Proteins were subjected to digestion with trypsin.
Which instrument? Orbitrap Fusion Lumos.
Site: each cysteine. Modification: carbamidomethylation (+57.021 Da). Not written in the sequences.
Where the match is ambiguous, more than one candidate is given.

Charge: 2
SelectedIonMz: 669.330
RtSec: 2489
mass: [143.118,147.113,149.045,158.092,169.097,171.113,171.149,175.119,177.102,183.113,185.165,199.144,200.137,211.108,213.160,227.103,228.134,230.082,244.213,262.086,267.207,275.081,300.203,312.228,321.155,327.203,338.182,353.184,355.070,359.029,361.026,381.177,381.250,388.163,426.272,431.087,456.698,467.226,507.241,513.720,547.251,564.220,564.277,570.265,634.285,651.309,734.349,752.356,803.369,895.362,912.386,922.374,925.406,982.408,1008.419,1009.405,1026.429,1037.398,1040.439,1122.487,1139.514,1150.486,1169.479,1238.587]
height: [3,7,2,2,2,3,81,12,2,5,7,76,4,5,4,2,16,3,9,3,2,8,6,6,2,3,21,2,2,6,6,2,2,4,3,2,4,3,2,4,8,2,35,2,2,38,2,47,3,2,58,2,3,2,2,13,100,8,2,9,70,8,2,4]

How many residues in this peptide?
A total of 11 residues.

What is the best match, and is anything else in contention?
VVINCTSPEYR
Estimated confidence: secure
Alternative assignments: none in contention

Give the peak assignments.
158.092 [y1-NH3], 171.149 [a2], 175.119 [y1], 185.165 [internal-VI-CO], 199.144 [b2], 200.137 [internal-IN-CO], 213.160 [internal-VI], 227.103 [internal-PE], 228.134 [internal-IN], 262.086 [internal-CT], 275.081 [internal-NC], 312.228 [b3], 321.155 [y2-NH3], 327.203 [internal-VIN], 338.182 [y2], 388.163 [internal-INC], 426.272 [b4], 456.698 [y7++], 467.226 [y3], 513.720 [y8++], 547.251 [y4-NH3], 564.277 [y4], 570.265 [y9++], 634.285 [y5-NH3], 651.309 [y5], 734.349 [y6-H2O], 752.356 [y6], 895.362 [y7-NH3], 912.386 [y7], 1008.419 [y8-H2O], 1009.405 [y8-NH3], 1026.429 [y8], 1122.487 [y9-NH3], 1139.514 [y9], 1238.587 [y10]

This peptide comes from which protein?
Uncharacterized protein (EHI_081710, C4M698), residues 19 to 29.

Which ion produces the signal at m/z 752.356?
The ion y6 gives the peak at m/z 752.356; it corresponds to the last 6 residues (TSPEYR), charge 1+.

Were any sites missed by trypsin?
None present.